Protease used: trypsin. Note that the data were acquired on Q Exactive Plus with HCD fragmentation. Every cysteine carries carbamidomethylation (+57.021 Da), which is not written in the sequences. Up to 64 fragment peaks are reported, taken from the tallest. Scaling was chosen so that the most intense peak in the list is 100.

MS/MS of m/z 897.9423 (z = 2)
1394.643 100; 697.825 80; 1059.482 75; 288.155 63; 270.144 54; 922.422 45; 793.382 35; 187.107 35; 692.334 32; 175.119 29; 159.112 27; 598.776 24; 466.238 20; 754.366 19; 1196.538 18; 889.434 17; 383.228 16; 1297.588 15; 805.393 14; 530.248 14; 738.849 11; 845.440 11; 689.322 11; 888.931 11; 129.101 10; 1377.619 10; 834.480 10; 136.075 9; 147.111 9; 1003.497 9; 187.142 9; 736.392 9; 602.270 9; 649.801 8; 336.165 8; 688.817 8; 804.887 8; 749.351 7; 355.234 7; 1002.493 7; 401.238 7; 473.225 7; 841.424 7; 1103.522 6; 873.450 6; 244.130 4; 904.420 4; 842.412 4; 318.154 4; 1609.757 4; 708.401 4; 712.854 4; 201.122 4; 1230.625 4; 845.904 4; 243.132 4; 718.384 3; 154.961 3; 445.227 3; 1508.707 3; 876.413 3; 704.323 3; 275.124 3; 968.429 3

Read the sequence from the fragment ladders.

A precursor at m/z 897.9423 with charge 2+ means a neutral mass of 1793.870 Da.

The y series goes from the C-terminus, and its starting value is water plus a proton (19.018):
y1 175.119: +156.101 = R
y3 466.238: +291.119 = possibly Q + Y (order not shown)
y5 692.334: +226.096 = possibly E + P (order not shown)
y6 793.382: +101.048 = T
y7 922.422: +129.040 = E
y8 1059.482: +137.060 = H
y9 1196.538: +137.056 = H
y10 1297.588: +101.050 = T
y11 1394.643: +97.055 = P
What is left from the last y ion to MH+: 400.23 = a gap, not read here

We read the b series from the N-terminus, starting from a proton (1.007):
b2 187.107: +186.100 = possibly S + V (order not shown)
b3 288.155: +101.048 = T
b4 401.238: +113.083 = L/I
b? 736.392: +335.154 = a gap, not read here
b? 873.450: +137.058 = H
b? 1002.493: +129.043 = E

From these steps alone: [186.100]TLPTHHET[226.096][291.119]R. L stands for leucine or isoleucine, which have the same mass.

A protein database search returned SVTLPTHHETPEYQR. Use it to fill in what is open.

186.100 Da is SV, whose residues add up to 186.100.
226.096 Da is PE, whose residues add up to 226.095.
291.119 Da is YQ, whose residues add up to 291.122.
The peptide's calculated mass is 1793.870 Da.

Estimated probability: 99%
Peaks accounted for: 136.08 Y immonium | 159.11 a2 | 175.12 y1 | 187.11 b2 | 201.12 internal VT | 270.14 b3-H2O | 275.12 internal HH | 288.16 b3 | 318.15 internal PTH-H2O | 336.17 internal PTH | 383.23 b4-H2O | 401.24 b4 | 466.24 y3 | 473.23 internal PTHH | 530.25 y8++ | 598.78 y9++ | 602.27 internal PTHHE | 688.82 y11-H2O++ | 689.32 y11-H2O++ M+1 | 692.33 y5 | 697.83 y11++ | 708.40 a7 | 718.38 b7-H2O | 736.39 b7 | 754.37 y12++ | 793.38 y6 | 804.89 y13++ | 805.39 y13++ M+1 | 845.90 y14-NH3++ | 873.45 b8 | 888.93 parent-H2O++ | 889.43 parent-NH3++ | 904.42 y7-H2O | 922.42 y7 | 1002.49 b9 | 1059.48 y8 | 1196.54 y9 | 1297.59 y10 | 1377.62 y11-NH3 | 1394.64 y11